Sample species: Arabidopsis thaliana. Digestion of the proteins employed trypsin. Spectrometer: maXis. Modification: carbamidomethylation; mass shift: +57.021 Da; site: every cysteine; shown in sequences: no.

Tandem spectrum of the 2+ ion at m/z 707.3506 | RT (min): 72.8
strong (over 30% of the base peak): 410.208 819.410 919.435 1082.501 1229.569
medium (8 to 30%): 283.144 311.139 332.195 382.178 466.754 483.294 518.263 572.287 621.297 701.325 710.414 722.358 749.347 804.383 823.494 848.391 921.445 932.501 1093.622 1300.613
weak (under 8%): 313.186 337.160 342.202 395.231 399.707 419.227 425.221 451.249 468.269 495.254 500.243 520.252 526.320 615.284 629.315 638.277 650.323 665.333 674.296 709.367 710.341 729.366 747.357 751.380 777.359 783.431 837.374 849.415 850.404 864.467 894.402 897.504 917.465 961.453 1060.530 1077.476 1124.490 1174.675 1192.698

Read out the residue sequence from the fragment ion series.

The 2+ precursor at m/z 707.3506 corresponds to a neutral mass of 1412.687 Da.

y ions read from the C-terminal end; the starting point is water plus a proton (19.018):
y? 425.221: +406.203 = a gap of unknown composition
y? 572.287: +147.066 = F
y? 701.325: +129.038 = E
y? 848.391: +147.066 = F
y? 919.435: +71.044 = A
y? 1082.501: +163.066 = Y
y? 1229.569: +147.068 = F
y? 1300.613: +71.044 = A
From the last y ion to the intact peptide (MH+): 113.08 = L/I

b series, read from the N-terminus, starting from a proton (1.007):
b? 332.195: +331.188 = a gap of unknown composition
b? 495.254: +163.059 = Y

What the steps support is LAFYAFEF<gap 406.203>; they leave the rest open. L is written for L/I.

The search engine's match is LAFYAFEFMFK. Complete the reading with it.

406.203: MFK, 406.204 by calculation
The peptide's calculated mass is 1412.684 Da.

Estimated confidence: 0.99
Fragment matches:
332.195	b3
425.221	y3
495.254	b4
572.287	y4
615.284	y9(2+)
701.325	y5
848.391	y6
919.435	y7
1082.501	y8
1229.569	y9
1300.613	y10
Probably co-isolated: AVEILEQLVETGSETMDVR [z=3] - y4 520.252, b5 526.320, y5 621.297, y7 837.374, y10 1124.490